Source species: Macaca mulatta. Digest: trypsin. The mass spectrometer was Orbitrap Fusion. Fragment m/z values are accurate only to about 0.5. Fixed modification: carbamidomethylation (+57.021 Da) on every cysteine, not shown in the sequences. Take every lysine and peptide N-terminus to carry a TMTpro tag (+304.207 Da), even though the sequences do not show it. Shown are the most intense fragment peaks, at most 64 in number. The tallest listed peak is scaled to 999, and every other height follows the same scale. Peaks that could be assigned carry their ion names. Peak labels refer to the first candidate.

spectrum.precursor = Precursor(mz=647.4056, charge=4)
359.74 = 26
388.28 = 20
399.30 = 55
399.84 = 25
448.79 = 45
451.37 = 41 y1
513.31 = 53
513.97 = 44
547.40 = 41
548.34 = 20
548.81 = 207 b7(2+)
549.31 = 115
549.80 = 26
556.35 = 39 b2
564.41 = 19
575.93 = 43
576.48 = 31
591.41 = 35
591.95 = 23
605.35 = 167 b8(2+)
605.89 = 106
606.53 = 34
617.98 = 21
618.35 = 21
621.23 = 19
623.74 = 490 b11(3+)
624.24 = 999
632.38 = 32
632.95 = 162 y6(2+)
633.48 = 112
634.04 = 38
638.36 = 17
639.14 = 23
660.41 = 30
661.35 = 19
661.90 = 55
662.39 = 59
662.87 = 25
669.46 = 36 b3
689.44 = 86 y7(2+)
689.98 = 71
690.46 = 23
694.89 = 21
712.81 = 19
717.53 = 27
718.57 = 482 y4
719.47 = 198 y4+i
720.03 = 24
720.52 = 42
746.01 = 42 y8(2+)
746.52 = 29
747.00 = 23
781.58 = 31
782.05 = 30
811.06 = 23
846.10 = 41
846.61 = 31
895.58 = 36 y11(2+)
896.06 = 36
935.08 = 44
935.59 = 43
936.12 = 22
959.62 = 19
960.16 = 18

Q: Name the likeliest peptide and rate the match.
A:
1) NHLQVEAILNKPGLK [99%]